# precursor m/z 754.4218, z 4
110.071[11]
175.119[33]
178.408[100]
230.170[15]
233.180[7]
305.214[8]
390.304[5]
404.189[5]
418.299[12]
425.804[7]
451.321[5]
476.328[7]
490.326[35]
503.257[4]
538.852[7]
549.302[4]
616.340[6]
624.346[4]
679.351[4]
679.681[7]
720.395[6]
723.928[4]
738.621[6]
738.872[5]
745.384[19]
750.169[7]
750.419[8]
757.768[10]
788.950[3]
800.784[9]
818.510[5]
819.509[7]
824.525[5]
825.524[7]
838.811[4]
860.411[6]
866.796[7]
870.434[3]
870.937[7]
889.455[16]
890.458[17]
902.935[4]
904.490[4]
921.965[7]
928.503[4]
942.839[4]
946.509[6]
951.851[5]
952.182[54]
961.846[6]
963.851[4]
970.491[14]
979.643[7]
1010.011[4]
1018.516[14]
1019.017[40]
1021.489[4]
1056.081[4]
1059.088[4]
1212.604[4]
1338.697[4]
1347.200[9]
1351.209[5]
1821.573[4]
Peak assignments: y1 175.119 | tag ion 305.214 | a1 390.304 | y3 404.189 | b1 418.299 | b2^2+ 425.804 | b3^2+ 490.326 | y4 503.257 | b4^2+ 538.852 | y5 616.340 | y15^3+ 679.351 | y15^3+ iso1 679.681 | y9^2+ 720.395 | b8^2+ 723.928 | y6 745.384 | prec-NH3^4+ 750.169 | prec-NH3^4+ iso1 750.419 | y7 860.411 | b3 979.643 | y15-NH3^2+ 1010.011 | y15^2+ 1018.516
Sequences that fit:
1. [TMTpro]-IK[TMTpro]EPPGSEEFK[TMTpro]DEIVNDR - firm
PTMs: a TMTpro tag on the N-terminus, a TMTpro tag on K2 and a TMTpro tag on K11 | Error: +1.3 ppm | Matched intensity: 31% | Bond coverage: 12 of 17 | Protein: Telomerase-binding protein EST1A (SMG6, Q86US8) | Position in protein: 65-82

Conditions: The biological material was derived from Homo sapiens. Digest: trypsin. MS2 spectra: HCD, acquired on Orbitrap Fusion Lumos.